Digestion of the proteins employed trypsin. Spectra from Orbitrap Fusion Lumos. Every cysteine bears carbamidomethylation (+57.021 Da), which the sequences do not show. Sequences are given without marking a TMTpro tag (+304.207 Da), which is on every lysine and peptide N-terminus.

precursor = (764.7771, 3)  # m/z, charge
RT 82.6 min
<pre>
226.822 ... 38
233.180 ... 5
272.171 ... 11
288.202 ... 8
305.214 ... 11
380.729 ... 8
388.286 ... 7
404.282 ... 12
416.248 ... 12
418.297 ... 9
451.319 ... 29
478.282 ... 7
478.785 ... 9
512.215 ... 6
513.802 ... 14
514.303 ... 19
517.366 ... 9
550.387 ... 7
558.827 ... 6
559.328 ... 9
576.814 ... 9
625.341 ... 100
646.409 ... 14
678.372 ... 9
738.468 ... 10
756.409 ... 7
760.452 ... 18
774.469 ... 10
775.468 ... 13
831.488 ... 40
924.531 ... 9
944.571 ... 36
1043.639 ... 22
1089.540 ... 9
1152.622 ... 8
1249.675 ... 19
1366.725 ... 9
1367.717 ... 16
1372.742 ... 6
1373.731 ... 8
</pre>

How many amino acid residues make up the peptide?
Residue count: 16.

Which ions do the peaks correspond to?
305.214 cleaved tag | 404.282 b1 | 451.319 y1 | 512.215 internal-PPMGE | 517.366 b2 | 550.387 y2 | 576.814 y8++ | 625.341 y9++ | 646.409 b3 | 738.468 y4 | 760.452 b4 | 831.488 b5 | 924.531 y6 | 944.571 b6 | 1043.639 b7 | 1152.622 y8 | 1249.675 y9

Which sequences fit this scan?
VLENALVPPMGESTVK
Estimated probability: 99%